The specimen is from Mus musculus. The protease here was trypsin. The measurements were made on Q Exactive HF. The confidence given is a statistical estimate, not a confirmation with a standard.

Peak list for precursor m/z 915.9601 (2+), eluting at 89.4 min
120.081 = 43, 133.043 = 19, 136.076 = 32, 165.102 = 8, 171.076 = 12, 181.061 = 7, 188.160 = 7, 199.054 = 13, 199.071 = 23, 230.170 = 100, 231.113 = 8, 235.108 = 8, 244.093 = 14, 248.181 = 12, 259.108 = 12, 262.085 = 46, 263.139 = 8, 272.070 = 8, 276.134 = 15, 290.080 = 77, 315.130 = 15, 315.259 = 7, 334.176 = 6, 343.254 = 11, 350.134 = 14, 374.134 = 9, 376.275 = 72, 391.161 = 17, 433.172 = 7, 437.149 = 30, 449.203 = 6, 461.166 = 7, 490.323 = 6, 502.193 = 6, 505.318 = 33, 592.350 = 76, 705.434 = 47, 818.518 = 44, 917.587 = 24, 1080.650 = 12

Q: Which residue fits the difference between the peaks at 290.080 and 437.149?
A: It works out to 147.069, which fits phenylalanine (F) (residue mass 147.068).

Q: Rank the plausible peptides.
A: C[Carbamidomethyl]EFQDAYVLLSEK[TMT6plex], 99%

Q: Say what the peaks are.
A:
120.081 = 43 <immonium F>, 133.043 = 19 <a1>, 136.076 = 32 <immonium Y>, 165.102 = 8 <?>, 171.076 = 12 <?>, 181.061 = 7 <?>, 188.160 = 7 <?>, 199.054 = 13 <?>, 199.071 = 23 <?>, 230.170 = 100 <intact tag>, 231.113 = 8 <?>, 235.108 = 8 <internal AY>, 244.093 = 14 <internal QD>, 248.181 = 12 <?>, 259.108 = 12 <?>, 262.085 = 46 <a2>, 263.139 = 8 <internal YV>, 272.070 = 8 <b2-H2O>, 276.134 = 15 <internal FQ>, 290.080 = 77 <b2>, 315.130 = 15 <internal QDA>, 315.259 = 7 <?>, 334.176 = 6 <internal AYV>, 343.254 = 11 <?>, 350.134 = 14 <internal DAY>, 374.134 = 9 <?>, 376.275 = 72 <y1>, 391.161 = 17 <internal FQD>, 433.172 = 7 <?>, 437.149 = 30 <b3>, 449.203 = 6 <internal DAYV>, 461.166 = 7 <?>, 490.323 = 6 <?>, 502.193 = 6 <?>, 505.318 = 33 <y2>, 592.350 = 76 <y3>, 705.434 = 47 <y4>, 818.518 = 44 <y5>, 917.587 = 24 <y6>, 1080.650 = 12 <y7>

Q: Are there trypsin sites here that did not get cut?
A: Missed cleavages: none.

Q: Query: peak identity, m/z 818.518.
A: The signal at m/z 818.518 is annotated y5: the last 5 residues (LLSEK), charge 1+.

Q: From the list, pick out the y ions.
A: y1, y2, y3, y4, y5, y6 and y7.

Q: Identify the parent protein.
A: 60 kDa heat shock protein, mitochondrial (Hspd1, P63038), residues 237 to 249.